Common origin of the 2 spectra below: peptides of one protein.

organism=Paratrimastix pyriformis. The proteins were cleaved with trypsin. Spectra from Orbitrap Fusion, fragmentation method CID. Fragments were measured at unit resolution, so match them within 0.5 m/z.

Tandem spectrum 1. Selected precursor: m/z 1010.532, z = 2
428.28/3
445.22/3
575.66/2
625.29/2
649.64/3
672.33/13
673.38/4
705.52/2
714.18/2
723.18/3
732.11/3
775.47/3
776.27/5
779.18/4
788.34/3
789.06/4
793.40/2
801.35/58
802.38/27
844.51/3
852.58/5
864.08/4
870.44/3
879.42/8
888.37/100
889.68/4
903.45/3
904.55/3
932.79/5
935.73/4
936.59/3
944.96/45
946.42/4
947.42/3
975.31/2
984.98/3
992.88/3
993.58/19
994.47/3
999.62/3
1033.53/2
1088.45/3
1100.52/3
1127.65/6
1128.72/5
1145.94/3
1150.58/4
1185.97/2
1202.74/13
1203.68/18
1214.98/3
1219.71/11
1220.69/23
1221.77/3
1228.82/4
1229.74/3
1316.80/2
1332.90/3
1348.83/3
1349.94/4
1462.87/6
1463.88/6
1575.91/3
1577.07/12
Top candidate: (tmt)-GNTGLEPTQTSFLQALN - 0.99
Annotation:
428.28/3 [y4-NH3]
445.22/3 [y4]
575.66/2 [?]
625.29/2 [?]
649.64/3 [?]
672.33/13 [b5]
673.38/4 [b5 13C]
705.52/2 [y6]
714.18/2 [?]
723.18/3 [?]
732.11/3 [?]
775.47/3 [y7-NH3]
776.27/5 [?]
779.18/4 [?]
788.34/3 [?]
789.06/4 [?]
793.40/2 [?]
801.35/58 [b6]
802.38/27 [b6 13C]
844.51/3 [?]
852.58/5 [?]
864.08/4 [?]
870.44/3 [a7]
879.42/8 [?]
888.37/100 [?]
889.68/4 [?]
903.45/3 [?]
904.55/3 [?]
932.79/5 [?]
935.73/4 [?]
936.59/3 [?]
944.96/45 [?]
946.42/4 [?]
947.42/3 [?]
975.31/2 [?]
984.98/3 [?]
992.88/3 [?]
993.58/19 [?]
994.47/3 [?]
999.62/3 [b8]
1033.53/2 [?]
1088.45/3 [?]
1100.52/3 [?]
1127.65/6 [b9]
1128.72/5 [b9 13C]
1145.94/3 [?]
1150.58/4 [?]
1185.97/2 [?]
1202.74/13 [y11-NH3]
1203.68/18 [?]
1214.98/3 [?]
1219.71/11 [y11]
1220.69/23 [?]
1221.77/3 [?]
1228.82/4 [b10]
1229.74/3 [b10 13C]
1316.80/2 [?]
1332.90/3 [?]
1348.83/3 [y12]
1349.94/4 [?]
1462.87/6 [b12]
1463.88/6 [b12 13C]
1575.91/3 [b13]
1577.07/12 [?]

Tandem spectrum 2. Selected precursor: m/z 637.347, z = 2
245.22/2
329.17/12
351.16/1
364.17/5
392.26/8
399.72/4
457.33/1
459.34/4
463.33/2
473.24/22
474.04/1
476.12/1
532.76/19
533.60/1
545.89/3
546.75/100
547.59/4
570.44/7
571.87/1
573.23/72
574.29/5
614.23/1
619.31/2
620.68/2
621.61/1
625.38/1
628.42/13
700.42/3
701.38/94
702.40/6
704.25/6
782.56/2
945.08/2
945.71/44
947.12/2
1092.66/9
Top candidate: (tmt)-LNIMPFFY - 0.99
Annotation:
245.22/2 [?]
329.17/12 [y2]
351.16/1 [?]
364.17/5 [?]
392.26/8 [?]
399.72/4 [?]
457.33/1 [?]
459.34/4 [?]
463.33/2 [?]
473.24/22 [?]
474.04/1 [?]
476.12/1 [?]
532.76/19 [?]
533.60/1 [?]
545.89/3 [?]
546.75/100 [?]
547.59/4 [?]
570.44/7 [b3]
571.87/1 [?]
573.23/72 [y4]
574.29/5 [y4 13C]
614.23/1 [?]
619.31/2 [?]
620.68/2 [?]
621.61/1 [?]
625.38/1 [?]
628.42/13 [prec-H2O++]
700.42/3 [?]
701.38/94 [b4]
702.40/6 [b4 13C]
704.25/6 [y5]
782.56/2 [?]
945.08/2 [?]
945.71/44 [b6]
947.12/2 [?]
1092.66/9 [b7]

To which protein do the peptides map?
60S acidic ribosomal protein P0 (PAPYR_723, A0ABQ8UW67).

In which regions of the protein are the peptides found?
GNTGLEPTQTSFLQALN (129-145), LNIMPFFY (181-188).

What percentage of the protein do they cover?
8% (25 of 313 residues).